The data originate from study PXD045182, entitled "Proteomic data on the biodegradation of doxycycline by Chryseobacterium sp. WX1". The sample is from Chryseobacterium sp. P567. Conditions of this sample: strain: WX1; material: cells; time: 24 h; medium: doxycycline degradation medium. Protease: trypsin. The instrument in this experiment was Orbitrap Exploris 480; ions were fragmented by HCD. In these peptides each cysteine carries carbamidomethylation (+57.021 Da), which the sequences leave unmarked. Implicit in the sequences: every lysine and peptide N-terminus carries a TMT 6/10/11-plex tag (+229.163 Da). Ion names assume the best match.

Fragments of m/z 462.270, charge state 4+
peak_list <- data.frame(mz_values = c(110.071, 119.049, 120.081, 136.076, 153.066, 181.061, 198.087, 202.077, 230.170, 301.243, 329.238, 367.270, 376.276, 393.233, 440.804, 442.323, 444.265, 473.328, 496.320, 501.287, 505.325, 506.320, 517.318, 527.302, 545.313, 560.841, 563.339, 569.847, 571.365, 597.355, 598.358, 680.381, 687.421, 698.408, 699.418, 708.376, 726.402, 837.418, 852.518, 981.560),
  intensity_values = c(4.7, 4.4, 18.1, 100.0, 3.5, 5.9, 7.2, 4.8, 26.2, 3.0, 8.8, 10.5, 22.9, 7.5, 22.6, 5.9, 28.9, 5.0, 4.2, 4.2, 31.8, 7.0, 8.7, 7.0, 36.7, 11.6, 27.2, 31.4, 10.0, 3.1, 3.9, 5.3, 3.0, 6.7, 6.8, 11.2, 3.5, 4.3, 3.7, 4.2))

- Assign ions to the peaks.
  376.276: y_1 | 367.270: y_2^2+ | 440.804: y_3^2+ | 505.325: y_4^2+ | 569.847: y_5^2+ | 329.238: b_1 | 444.265: b_2 | 545.313: b_3 | 708.376: b_4 | 837.418: b_5 | 496.320: y_4-18^2+ | 560.841: y_5-18^2+ | 527.302: b_3-18 | 301.243: a_1 | 517.318: a_3 | 680.381: a_4 | 120.081: imm. F | 136.076: imm. Y | 230.170: cleaved tag

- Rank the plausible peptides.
  * VDTYEEFKK, 99%